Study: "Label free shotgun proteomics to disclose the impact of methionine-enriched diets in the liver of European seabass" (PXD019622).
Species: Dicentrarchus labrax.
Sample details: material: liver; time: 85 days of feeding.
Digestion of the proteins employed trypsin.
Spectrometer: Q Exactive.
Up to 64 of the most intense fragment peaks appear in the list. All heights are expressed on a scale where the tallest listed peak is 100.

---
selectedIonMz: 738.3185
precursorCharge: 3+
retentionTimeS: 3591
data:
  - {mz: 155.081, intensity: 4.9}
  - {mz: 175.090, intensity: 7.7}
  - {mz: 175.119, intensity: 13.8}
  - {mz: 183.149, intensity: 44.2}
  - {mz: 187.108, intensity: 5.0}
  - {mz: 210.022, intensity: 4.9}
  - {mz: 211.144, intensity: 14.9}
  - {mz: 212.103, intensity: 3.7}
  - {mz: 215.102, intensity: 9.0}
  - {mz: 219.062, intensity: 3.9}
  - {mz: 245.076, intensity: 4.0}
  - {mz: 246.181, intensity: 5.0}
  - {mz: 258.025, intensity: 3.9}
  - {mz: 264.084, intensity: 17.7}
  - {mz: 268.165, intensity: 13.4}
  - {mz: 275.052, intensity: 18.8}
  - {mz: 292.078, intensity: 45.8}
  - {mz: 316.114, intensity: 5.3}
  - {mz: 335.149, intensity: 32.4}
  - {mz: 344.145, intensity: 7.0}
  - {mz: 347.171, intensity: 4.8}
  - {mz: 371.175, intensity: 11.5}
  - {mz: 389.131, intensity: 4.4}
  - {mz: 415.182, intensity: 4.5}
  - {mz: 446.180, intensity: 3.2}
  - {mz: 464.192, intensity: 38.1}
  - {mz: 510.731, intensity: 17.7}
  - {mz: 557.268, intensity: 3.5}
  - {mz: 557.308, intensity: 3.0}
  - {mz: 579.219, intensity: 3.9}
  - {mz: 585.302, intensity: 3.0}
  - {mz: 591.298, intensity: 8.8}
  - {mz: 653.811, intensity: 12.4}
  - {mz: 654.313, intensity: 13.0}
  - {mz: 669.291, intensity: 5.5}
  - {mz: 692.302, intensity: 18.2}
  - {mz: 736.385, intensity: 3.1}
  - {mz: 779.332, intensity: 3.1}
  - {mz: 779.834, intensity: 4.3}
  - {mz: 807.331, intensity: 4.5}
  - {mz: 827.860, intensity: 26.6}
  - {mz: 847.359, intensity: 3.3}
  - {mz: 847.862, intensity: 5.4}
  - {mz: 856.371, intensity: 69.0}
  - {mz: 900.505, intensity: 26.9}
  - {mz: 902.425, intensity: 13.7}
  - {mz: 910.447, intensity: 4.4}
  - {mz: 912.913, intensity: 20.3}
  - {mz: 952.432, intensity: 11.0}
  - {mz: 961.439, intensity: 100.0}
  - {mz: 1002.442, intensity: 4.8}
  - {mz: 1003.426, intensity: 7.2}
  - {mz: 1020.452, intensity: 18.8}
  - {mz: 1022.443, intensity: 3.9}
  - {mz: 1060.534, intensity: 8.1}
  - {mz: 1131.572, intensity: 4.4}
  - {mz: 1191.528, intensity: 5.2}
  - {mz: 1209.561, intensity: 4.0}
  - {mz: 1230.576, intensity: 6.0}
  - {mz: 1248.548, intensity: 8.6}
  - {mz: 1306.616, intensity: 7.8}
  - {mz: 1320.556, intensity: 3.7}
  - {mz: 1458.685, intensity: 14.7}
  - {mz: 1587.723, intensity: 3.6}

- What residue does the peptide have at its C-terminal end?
  Arginine (R)

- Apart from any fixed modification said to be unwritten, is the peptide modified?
  Yes. To be listed: carbamidomethylation on C2 and carbamidomethylation on C18.

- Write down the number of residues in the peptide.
  19 residues.

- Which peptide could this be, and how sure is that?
  MC(cam)PLGPGYTTDGRDIDEC(cam)R (prob. 99%)

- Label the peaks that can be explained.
  155.081: int GP | 175.119: y1 | 183.149: int PL-CO | 211.144: int PL | 212.103: int GPG | 245.076: int DE | 264.084: a2 | 268.165: int PLG | 292.078: b2 | 335.149: y2 | 344.145: int DID | 371.175: int C(cam)PL | 389.131: b3 | 446.180: y3-H2O | 464.192: y3 | 510.731: y8^2 | 579.219: y4 | 585.302: int PLGPGY | 669.291: y11^2 | 692.302: y5 | 779.332: y13^2 | 779.834: y13^2 iso1 | 807.331: y6 | 827.860: y14^2 | 847.359: y15-H2O^2 | 847.862: y15-NH3^2 | 856.371: y15^2 | 912.913: y16^2 | 952.432: y17-H2O^2 | 961.439: y17^2 | 1002.442: y8-H2O | 1003.426: y8-NH3 | 1020.452: y8 | 1320.556: y11-NH3

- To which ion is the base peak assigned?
  mz=961.439; ion=y17^2; description=the last 17 residues (PLGPGYTTDGRDIDECR), charge 2+